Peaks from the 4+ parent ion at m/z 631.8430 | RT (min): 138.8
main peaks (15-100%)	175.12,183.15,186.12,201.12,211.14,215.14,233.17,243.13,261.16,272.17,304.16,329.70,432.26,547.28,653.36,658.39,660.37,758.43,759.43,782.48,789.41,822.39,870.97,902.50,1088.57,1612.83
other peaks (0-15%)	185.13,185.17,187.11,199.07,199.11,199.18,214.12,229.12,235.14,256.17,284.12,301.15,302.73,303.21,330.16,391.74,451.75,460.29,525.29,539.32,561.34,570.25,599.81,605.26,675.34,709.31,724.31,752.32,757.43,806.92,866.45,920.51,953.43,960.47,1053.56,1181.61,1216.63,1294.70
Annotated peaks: y2 at 303.21, y3 at 432.26, y4 at 547.28, y5 at 660.37, y6 at 789.41, y7 at 902.50, y7²⁺ at 451.75, y8 at 1088.57, y9 at 1216.63, y13 at 1612.83, y13²⁺ at 806.92, y14²⁺ at 870.97, y15²⁺ at 920.51, b3 at 256.17, y9-H2O²⁺ at 599.81, int. PDA at 284.12, int. SVN at 301.15
Rank 1: AALESVNVKPDALQWIEIDERK
Confidence: firm, 99%
Theoretical neutral mass: 2523.3333 Da | Precursor error: +3.8 ppm | Intensity explained: 34% | Bond coverage: 12 of 21 | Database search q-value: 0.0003 | Organism: Caenorhabditis elegans | Measured neutral mass: 2523.343 Da | Stretches of unproven order: A1-L3, E4-N7, P10-L13, R21-K22

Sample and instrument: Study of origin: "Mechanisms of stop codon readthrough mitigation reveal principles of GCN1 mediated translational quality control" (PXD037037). Organisms in this study: Caenorhabditis elegans and Homo sapiens. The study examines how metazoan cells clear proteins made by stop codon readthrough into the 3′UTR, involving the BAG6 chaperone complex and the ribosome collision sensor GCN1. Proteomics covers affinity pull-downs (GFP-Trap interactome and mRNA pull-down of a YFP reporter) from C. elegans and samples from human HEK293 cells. Proteins were cut into peptides with trypsin. Mass spectrometer Q Exactive HF, fragmentation HCD.